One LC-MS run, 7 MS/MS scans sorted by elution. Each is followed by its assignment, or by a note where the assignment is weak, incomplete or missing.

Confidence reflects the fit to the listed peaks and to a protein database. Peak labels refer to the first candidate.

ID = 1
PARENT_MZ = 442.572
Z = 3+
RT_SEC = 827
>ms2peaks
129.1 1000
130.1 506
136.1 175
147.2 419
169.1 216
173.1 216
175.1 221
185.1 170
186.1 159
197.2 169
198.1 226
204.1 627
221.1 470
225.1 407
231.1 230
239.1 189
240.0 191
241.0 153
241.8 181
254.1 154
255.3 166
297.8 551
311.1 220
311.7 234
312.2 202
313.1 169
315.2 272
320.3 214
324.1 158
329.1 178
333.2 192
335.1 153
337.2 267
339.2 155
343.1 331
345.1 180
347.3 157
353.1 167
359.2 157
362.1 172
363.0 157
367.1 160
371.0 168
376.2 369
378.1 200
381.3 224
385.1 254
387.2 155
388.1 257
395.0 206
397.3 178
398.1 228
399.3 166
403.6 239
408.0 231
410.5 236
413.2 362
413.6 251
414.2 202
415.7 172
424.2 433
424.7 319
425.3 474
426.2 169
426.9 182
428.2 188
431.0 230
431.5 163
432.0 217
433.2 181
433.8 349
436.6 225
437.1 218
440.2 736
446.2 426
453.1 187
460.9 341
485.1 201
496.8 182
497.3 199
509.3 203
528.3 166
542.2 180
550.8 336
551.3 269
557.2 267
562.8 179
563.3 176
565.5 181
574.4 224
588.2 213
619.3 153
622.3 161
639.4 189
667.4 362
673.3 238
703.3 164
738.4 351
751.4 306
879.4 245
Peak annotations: y_1-H2O = 129.1 | y_1 = 147.2 | y_2 = 204.1 | b_2 = 225.1 | b_4^2+ = 255.3 | b_5^2+ = 311.7 | y_3-H2O = 315.2 | y_3 = 333.2 | b_6^2+ = 376.2 | b_3 = 381.3 | y_10^3+ = 413.2 | y_4-H2O = 428.2 | b_7^2+ = 440.2 | y_4 = 446.2 | b_8^2+ = 496.8 | b_4 = 509.3 | y_9^2+ = 550.8 | y_5 = 574.4 | y_10^2+ = 619.3 | b_5 = 622.3 | y_6 = 703.3 | b_6 = 751.4 | b_7 = 879.4
Peptide: SHRQLEQLEGK at M+1
Probability correct: 99%
Explained intensity: 30%; Precursor neutral mass: 1324.694 Da (M+1 peak)

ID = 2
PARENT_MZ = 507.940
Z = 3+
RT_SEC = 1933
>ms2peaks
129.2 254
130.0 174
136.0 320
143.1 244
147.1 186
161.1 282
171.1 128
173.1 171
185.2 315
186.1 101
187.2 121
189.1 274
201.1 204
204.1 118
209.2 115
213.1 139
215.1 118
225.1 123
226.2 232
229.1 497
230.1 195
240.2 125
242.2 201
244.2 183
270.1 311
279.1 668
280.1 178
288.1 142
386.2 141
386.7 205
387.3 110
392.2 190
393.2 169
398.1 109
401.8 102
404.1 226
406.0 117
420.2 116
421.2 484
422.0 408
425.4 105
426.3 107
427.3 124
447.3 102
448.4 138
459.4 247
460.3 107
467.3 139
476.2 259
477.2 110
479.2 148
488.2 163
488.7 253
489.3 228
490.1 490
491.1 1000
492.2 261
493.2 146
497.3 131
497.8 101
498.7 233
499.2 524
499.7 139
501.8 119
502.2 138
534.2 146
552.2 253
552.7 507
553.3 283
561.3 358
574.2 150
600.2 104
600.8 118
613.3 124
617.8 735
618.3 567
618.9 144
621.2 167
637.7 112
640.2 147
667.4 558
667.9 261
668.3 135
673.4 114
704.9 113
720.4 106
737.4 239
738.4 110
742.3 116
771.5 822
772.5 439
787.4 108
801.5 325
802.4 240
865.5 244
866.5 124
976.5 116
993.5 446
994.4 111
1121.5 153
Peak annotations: immonium Y = 136.0 | y_1 = 147.1 | a_2 = 161.1 | b_2-H2O = 171.1 | b_2 = 189.1 | y_2 = 204.1 | b_3-H2O = 270.1 | b_3 = 288.1 | y_4 = 459.4 | y_8^2+ = 497.3 | parent-H2O^3+ = 502.2 | y_9^2+ = 561.3 | y_5 = 574.2 | y_10^2+ = 617.8 | y_11^2+ = 667.4 | y_6 = 737.4 | y_6 13C = 738.4 | y_7 = 865.5 | y_7 13C = 866.5 | y_8 = 993.5 | y_8 13C = 994.4 | y_9 = 1121.5
Peptide: STVLQQQYN[Deamidated]RVGK
Probability correct: 98%
Explained intensity: 24%; Protein's organism: Homo sapiens; Precursor neutral mass: 1520.798 Da

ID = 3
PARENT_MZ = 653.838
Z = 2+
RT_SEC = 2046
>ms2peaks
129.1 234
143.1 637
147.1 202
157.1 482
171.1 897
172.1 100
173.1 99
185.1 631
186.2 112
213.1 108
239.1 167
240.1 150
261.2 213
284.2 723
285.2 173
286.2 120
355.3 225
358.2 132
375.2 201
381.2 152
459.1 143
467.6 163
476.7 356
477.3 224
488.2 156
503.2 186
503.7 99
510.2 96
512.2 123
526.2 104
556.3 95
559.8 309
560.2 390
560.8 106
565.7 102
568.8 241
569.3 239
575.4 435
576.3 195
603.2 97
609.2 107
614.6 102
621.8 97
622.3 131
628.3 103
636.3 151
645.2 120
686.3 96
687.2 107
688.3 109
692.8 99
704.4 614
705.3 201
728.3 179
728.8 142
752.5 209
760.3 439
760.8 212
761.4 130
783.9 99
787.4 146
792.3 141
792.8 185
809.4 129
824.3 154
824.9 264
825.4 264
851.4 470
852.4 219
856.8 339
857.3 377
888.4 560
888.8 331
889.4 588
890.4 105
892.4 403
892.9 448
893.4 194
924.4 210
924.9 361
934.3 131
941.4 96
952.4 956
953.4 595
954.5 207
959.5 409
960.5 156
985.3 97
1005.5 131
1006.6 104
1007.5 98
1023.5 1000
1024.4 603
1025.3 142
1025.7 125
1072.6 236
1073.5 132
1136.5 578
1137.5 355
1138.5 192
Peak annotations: y_1-H2O = 129.1 | a_2 = 143.1 | y_1 = 147.1 | b_2 = 171.1 | y_3 = 261.2 | b_3 = 284.2 | b_4 = 355.3 | y_4-NH3 = 358.2 | y_4 = 375.2 | y_9^2+ = 476.7 | y_5 = 488.2 | y_11^2+ = 568.8 | y_6 = 575.4 | y_6 13C = 576.3 | y_7 = 704.4 | y_7 13C = 705.3 | y_8 = 851.4 | y_8 13C = 852.4 | y_9 = 952.4 | y_9 13C = 953.4 | y_10-H2O = 1005.5 | y_10-H2O 13C = 1006.6 | y_10 = 1023.5 | y_10 13C = 1024.4 | y_11 = 1136.5 | y_11 13C = 1137.5
Peptide: AVLATM[Oxidation]ESLNGGK
Probability correct: 99%
Explained intensity: 42%; Protein's organism: Homo sapiens; Precursor neutral mass: 1305.661 Da

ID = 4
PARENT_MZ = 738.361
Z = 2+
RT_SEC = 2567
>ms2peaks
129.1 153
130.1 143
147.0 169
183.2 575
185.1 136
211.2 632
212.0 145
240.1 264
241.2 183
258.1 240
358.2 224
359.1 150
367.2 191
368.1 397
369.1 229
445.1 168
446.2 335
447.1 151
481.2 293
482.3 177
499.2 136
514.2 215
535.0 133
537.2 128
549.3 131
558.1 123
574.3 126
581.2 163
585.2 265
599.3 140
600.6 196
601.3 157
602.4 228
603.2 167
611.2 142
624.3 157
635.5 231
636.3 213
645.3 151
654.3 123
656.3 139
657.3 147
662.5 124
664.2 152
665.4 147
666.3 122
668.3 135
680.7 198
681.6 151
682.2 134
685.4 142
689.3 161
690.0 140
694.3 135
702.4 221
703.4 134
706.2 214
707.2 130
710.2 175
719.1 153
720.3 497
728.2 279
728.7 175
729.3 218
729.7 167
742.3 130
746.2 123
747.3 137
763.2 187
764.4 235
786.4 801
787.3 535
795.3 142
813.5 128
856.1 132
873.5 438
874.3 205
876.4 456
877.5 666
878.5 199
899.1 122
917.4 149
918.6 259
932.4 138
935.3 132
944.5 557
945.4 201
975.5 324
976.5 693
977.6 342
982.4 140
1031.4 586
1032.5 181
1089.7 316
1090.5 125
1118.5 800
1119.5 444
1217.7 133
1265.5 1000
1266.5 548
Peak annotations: a_2 = 183.2 | b_2 = 211.2 | b_3 = 358.2 | b_4 = 445.1 | y_4 = 446.2 | b_5-H2O = 514.2 | b_6-H2O = 585.2 | y_6 = 689.3 | y_13^2+ = 690.0 | y_7 = 786.4 | y_8 = 873.5 | y_8 13C = 874.3 | y_9 = 944.5 | y_9 13C = 945.4 | y_10 = 1031.4 | y_10 13C = 1032.5 | y_11 = 1118.5 | y_11 13C = 1119.5 | y_12 = 1265.5 | y_12 13C = 1266.5
Peptide: PLFSSASPQDSSPR
Probability correct: 99%
Explained intensity: 35%; Protein's organism: Homo sapiens; Precursor neutral mass: 1474.707 Da

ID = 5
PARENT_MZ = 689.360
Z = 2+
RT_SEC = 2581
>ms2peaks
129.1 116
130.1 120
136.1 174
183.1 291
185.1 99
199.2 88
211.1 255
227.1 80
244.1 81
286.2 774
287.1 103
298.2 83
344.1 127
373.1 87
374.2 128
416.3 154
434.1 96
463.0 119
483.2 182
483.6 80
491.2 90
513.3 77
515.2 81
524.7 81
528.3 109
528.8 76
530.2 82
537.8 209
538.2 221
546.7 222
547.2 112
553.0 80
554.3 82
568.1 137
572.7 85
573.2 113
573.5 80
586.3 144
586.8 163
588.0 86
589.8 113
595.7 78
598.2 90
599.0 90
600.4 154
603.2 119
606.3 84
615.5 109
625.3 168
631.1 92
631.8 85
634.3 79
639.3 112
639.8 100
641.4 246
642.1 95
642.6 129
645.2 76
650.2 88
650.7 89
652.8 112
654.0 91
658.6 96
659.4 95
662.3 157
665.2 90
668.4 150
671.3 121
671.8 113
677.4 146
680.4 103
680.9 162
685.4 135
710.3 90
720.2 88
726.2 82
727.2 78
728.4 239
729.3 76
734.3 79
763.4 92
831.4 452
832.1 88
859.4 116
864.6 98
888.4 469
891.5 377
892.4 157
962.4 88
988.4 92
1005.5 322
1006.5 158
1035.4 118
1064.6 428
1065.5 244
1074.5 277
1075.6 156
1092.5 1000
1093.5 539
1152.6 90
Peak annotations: a_1 = 129.1 | immonium Y = 136.1 | y_3 = 286.2 | y_4 = 373.1 | b_4 = 483.2 | b_6 = 641.4 | y_6 = 650.2 | parent-H2O^2+ = 680.4 | b_7 = 728.4 | b_7 13C = 729.3 | b_8 = 891.5 | b_8 13C = 892.4 | b_9 = 1005.5 | b_9 13C = 1006.5 | a_10 = 1064.6 | b_10-H2O = 1074.5 | b_10 = 1092.5
Peptide: RQVVSASYNSPIG
Probability correct: 99%
Explained intensity: 31%; Precursor neutral mass: 1376.705 Da

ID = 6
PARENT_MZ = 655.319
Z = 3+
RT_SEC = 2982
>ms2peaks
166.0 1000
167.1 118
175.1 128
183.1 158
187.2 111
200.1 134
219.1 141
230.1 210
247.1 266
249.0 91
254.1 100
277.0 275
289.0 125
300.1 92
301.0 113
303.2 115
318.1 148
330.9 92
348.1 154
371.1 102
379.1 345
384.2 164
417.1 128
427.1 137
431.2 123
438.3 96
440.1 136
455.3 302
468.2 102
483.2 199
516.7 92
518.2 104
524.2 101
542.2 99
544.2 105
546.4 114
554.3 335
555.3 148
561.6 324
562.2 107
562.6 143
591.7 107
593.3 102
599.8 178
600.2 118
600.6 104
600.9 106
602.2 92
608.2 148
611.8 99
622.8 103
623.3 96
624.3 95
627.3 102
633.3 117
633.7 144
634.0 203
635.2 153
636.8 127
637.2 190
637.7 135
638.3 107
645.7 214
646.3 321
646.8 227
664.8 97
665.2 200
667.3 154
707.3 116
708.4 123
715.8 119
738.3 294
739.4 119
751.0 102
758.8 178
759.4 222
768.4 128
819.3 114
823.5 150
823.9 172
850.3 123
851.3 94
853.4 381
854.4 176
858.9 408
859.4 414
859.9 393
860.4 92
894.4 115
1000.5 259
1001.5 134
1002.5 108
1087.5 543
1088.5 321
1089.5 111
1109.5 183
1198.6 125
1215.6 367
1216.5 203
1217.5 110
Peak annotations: y_1 = 175.1 | a_2 = 219.1 | b_2 = 247.1 | y_2 = 303.2 | b_3 = 318.1 | y_9^2+ = 544.2 | y_4 = 554.3 | y_4 13C = 555.3 | y_10^2+ = 608.2 | y_11^2+ = 664.8 | y_5 = 667.3 | y_13^2+ = 758.8 | y_14^2+ = 823.5 | y_7 = 853.4 | y_7 13C = 854.4 | y_15^2+ = 859.4 | y_8 = 1000.5 | y_8 13C = 1001.5 | y_9 = 1087.5 | y_9 13C = 1088.5 | y_10 = 1215.6 | y_10 13C = 1216.5
Peptide: VM[Oxidation]AESTIQSFDAINHQR at M+1
Probability correct: 99%
Explained intensity: 28%; Protein's organism: Homo sapiens; Precursor neutral mass: 1962.935 Da (M+1 peak)

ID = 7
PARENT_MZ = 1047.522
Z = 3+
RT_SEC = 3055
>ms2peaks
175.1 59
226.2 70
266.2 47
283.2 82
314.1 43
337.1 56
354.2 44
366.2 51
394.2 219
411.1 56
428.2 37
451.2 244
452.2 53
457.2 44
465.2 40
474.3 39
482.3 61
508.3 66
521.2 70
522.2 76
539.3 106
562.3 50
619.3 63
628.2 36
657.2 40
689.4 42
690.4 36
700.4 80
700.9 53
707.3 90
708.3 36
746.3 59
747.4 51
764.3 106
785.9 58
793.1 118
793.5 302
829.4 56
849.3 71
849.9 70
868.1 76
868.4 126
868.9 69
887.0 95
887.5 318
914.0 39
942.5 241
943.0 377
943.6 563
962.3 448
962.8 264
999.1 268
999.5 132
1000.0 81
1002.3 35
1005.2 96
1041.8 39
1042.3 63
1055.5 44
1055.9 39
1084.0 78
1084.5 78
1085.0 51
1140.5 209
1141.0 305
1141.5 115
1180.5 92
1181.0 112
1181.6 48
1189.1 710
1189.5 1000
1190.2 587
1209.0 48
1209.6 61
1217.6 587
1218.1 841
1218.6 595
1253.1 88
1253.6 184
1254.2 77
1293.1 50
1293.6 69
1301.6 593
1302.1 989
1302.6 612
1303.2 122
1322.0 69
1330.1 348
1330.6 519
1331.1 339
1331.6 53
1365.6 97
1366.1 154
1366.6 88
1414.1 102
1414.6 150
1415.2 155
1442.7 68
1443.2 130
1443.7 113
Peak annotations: y_1 = 175.1 | b_4 = 314.1 | b_5-NH3 = 394.2 | b_5 = 411.1 | y_4-NH3 = 457.2 | b_6-NH3 = 465.2 | y_4 = 474.3 | b_6 = 482.3 | b_7-H2O = 521.2 | b_7-NH3 = 522.2 | b_7 = 539.3 | b_9-H2O = 689.4 | y_16^2+ = 700.4 | b_9 = 707.3 | b_9 13C = 708.3 | b_10-H2O = 746.3 | b_10 = 764.3 | y_26^3+ = 793.5 | y_29^3+ = 868.4 | y_30^3+ = 887.5 | y_20^2+ = 914.0 | y_21^2+ = 942.5 | b_22^2+ = 943.6 | y_33^3+ = 962.3 | y_22^2+ = 999.1 | y_12 = 1002.3 | y_34^3+ = 1005.2 | y_23^2+ = 1055.5 | y_24^2+ = 1084.0 | y_25^2+ = 1141.0 | y_26^2+ = 1189.5 | y_27^2+ = 1218.1 | y_28^2+ = 1253.6 | y_29^2+ = 1302.1 | y_30^2+ = 1330.6 | y_31^2+ = 1366.1 | y_32^2+ = 1414.6 | y_33^2+ = 1443.2 | b_17 = 1443.7
Peptide: GAQGPAGPAGPP[Oxidation]GLIGEQGISGPRGSGGAAGAP[Oxidation]GER
Probability correct: 75%
Precursor neutral mass: 3139.544 Da

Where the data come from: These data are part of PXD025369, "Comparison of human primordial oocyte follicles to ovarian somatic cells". Taxon: Homo sapiens. Experimental condition: clinical group: ovarian surgery patients. Proteolysis was carried out with trypsin. Which instrument and fragmentation? Orbitrap Eclipse and HCD. Low-resolution MS/MS; allow 0.5 m/z on fragment masses.